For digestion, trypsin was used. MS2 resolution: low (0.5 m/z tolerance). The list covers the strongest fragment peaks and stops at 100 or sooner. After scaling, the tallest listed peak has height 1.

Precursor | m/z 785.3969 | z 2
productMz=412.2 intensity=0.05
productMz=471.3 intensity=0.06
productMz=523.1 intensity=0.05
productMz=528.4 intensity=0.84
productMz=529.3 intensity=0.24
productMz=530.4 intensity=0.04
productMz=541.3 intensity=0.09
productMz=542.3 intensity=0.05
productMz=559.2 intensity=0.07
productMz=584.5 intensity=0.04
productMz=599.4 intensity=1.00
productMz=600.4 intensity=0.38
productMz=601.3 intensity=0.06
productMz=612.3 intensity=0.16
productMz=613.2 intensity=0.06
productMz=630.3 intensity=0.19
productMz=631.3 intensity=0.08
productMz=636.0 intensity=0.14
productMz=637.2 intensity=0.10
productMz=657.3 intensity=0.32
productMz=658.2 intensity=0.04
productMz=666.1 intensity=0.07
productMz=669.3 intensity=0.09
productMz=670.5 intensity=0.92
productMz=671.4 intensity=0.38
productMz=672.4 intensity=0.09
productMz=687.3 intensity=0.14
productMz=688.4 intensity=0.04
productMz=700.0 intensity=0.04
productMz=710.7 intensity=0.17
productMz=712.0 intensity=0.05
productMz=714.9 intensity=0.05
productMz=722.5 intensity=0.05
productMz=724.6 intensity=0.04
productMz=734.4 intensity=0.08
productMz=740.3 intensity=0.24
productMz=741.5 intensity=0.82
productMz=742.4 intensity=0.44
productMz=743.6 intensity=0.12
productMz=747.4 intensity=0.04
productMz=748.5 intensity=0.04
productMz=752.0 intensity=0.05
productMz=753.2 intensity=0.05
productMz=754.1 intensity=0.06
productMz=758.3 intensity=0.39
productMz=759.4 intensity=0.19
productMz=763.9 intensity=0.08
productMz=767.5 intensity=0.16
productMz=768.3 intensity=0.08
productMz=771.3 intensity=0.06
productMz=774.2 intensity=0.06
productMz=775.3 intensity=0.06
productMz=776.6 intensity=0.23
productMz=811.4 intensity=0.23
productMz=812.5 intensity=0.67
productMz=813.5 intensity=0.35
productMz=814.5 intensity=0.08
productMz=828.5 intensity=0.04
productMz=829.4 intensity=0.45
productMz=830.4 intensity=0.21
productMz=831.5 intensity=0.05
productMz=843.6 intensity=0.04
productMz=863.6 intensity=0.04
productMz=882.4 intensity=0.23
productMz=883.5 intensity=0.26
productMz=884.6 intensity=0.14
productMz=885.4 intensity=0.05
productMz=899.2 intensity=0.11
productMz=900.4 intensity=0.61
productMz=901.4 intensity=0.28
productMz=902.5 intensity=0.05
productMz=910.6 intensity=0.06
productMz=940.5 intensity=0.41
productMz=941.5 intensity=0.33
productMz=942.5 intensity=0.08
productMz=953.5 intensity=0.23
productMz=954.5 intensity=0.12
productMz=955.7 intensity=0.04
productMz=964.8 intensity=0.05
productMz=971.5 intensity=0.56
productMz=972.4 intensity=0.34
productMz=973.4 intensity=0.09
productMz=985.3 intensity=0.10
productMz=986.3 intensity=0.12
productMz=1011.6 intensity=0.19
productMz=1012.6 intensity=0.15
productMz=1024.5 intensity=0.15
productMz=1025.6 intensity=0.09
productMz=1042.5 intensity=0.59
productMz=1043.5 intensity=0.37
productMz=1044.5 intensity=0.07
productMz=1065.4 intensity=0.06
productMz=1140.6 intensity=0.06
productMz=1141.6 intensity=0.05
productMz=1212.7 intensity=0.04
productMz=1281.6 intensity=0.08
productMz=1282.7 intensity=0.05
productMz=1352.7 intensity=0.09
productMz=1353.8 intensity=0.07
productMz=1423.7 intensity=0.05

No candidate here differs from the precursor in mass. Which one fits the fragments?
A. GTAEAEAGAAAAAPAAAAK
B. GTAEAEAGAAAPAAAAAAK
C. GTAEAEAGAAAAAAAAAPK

A fits best. Counting the matched b and y ions gives 20 for A, 16 for B and 18 for C.

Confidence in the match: 0.99
Annotated peaks: 412.2 = b5-H2O, 528.4 = y6, 529.3 = y6+i, 541.3 = b6-H2O, 559.2 = b6, 599.4 = y7, 600.4 = y7+i, 612.3 = b7-H2O, 630.3 = b7, 631.3 = b7+i, 669.3 = b8-H2O, 670.5 = y8, 671.4 = y8+i, 687.3 = b8, 688.4 = b8+i, 740.3 = b9-H2O, 741.5 = y9, 742.4 = y9+i, 758.3 = b9, 759.4 = b9+i, 776.6 = prec-H2O^2, 811.4 = b10-H2O, 812.5 = y10, 813.5 = y10+i, 829.4 = b10, 830.4 = b10+i, 882.4 = b11-H2O, 883.5 = y11, 884.6 = y11+i, 900.4 = b11, 901.4 = b11+i, 940.5 = y12, 953.5 = b12-H2O, 954.5 = b12-H2O+i, 971.5 = b12, 972.4 = b12+i, 1011.6 = y13, 1012.6 = y13+i, 1024.5 = b13-H2O, 1025.6 = b13-H2O+i, 1042.5 = b13, 1043.5 = b13+i, 1140.6 = y14, 1141.6 = y14+i, 1281.6 = b16, 1282.7 = b16+i, 1352.7 = b17, 1353.8 = b17+i, 1423.7 = b18